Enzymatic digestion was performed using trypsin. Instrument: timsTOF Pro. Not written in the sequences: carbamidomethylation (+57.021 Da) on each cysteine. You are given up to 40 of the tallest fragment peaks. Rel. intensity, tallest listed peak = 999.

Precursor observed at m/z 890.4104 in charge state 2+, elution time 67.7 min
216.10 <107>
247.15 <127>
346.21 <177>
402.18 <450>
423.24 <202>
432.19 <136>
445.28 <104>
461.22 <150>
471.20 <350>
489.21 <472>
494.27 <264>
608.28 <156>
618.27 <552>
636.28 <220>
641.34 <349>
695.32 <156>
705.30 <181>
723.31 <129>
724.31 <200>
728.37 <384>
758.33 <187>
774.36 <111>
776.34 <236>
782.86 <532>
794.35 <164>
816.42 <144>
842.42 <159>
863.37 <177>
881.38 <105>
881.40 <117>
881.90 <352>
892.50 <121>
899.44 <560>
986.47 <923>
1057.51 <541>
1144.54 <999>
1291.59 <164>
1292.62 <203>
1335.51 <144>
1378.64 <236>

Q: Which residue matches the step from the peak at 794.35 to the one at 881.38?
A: Gap 87.03: serine (S), residue mass 87.03.

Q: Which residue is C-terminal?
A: Arginine, R.

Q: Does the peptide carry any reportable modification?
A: None to report.

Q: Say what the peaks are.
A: 423.24 y3 +FTR | 494.27 y4 +A | 641.34 y5 +F | 728.37 y6 +S | 842.42 y7 +N | 899.44 y8 +G | 986.47 y9 +S | 1057.51 y10 +A | 1144.54 y11 +S | 1291.59 y12 +F | 1378.64 y13 +S | 782.86 y14(2+) +W | 216.10 b2 +SQ | 402.18 b3 +W | 489.21 b4 +S | 636.28 b5 +F | 723.31 b6 +S | 794.35 b7 +A | 881.38 b8 +S | 774.36 y14-NH3(2+) | 471.20 b4-H2O | 618.27 b5-H2O | 705.30 b6-H2O | 776.34 b7-H2O | 863.37 b8-H2O | 461.22 a4 | 608.28 a5 | 695.32 a6 | 881.40 p-H2O(2+) | 881.90 p-NH3(2+)

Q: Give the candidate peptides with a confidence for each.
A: SQWSFSASGNSFAFTR
Reliability: very high
Close rivals: nothing close

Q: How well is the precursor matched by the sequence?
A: Theoretical m/z = 890.4079, thus error = +2.8 ppm.

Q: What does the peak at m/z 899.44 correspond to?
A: m/z 899.44 represents y8, namely the last 8 residues (GNSFAFTR), charge 1+.

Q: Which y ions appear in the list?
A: y3, y4, y5, y6, y7, y8, y9, y10, y11, y12, y13 and y14.

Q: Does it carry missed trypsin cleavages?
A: Count: 0.